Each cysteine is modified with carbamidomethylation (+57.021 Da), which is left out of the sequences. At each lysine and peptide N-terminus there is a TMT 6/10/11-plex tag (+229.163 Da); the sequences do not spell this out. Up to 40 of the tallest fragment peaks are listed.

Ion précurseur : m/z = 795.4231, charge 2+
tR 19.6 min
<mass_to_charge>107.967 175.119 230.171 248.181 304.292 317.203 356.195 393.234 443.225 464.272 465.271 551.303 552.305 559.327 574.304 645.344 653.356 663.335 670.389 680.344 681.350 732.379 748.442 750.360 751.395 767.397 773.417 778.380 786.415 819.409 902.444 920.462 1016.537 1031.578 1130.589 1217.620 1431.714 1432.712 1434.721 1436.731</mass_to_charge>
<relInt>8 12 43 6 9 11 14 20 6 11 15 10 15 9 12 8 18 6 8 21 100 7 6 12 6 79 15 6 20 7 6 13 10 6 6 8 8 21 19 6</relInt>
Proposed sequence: SGAQ[Deamidated]ASSTPLSPTR
Reliability: high, 95%
Close rivals: none in contention
Modifications: deamidation on Q4
Molecular formula: C63[13C]4H113N18[15N]O25
Monoisotopic mass: 1588.8260 Da
Precursor error: +3.6 ppm
Matched intensity: 33%
Cleavages seen: 9 of 13
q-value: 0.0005
Source protein: Prelamin-A/C (Lmna, P48679)
Location: 12-25
Protein's organism: Rattus norvegicus
Measured neutral mass: 1588.832 Da
Fragment matches: 175.119 is y1, 230.171 is whole tag, 317.203 is b1, 356.195 is y3-17, 443.225 is y4-17, 574.304 is b4, 645.344 is b5, 653.356 is y6-17, 670.389 is y6, 732.379 is b6, 786.415 is p-18(2+), 819.409 is b7, 902.444 is b8-18, 920.462 is b8, 1016.537 is y10, 1130.589 is b10, 1217.620 is b11

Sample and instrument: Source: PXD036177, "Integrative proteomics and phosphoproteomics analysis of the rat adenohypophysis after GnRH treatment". The sample was taken from Rattus norvegicus. Sample details: material: adenohypophysis; multiplexed conditions: negative control and GnRH (gonadorelin) treated. Proteins were digested with trypsin. How were the spectra acquired? On Q Exactive HF, using HCD.